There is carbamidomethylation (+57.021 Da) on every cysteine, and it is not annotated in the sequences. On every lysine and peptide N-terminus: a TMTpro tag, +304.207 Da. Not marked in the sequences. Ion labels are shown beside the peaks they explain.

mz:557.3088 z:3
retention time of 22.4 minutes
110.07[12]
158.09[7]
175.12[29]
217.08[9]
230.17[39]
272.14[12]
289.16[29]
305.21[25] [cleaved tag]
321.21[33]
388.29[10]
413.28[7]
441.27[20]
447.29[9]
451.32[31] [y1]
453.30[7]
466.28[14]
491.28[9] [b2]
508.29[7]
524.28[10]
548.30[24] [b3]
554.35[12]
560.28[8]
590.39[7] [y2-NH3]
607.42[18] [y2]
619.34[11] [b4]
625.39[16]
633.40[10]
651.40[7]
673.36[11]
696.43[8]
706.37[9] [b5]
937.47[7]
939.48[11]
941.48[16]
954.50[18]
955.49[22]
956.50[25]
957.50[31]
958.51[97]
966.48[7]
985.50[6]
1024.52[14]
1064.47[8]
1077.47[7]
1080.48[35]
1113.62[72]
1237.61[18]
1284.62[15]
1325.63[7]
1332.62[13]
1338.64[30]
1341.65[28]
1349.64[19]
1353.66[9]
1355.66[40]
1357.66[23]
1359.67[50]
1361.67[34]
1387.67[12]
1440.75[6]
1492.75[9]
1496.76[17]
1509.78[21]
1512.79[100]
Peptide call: GEGASNQN(deam)RK
Confidence in the match: likely, 70%
Also possible: GEGASN(deam)QNRK (long shot, 15%)
Too few site-determining ions to place the modification firmly.
Source protein: Ribosome-binding protein 1 (Rrbp1, Q99PL5)
Organism: Mus musculus
Measured neutral mass: 1668.905 Da

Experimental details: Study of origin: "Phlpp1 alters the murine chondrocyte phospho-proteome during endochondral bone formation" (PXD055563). Sample source (organism): Mus musculus. The study asks whether the phosphatases Phlpp1 and Phlpp2 regulate endochondral ossification and how their loss changes chondrocyte signaling. Chondrocytes from wild type, Phlpp1-/-, Phlpp2-/- and Phlpp1/2 double knockout mice were profiled by TMTpro-multiplexed total and phospho-proteomics, alongside transcriptomics. Sample conditions: material: chondrocytes; extract: total protein (unenriched); fraction: 09. Proteolytic enzyme: trypsin. The instrument in this experiment was Orbitrap Fusion Lumos.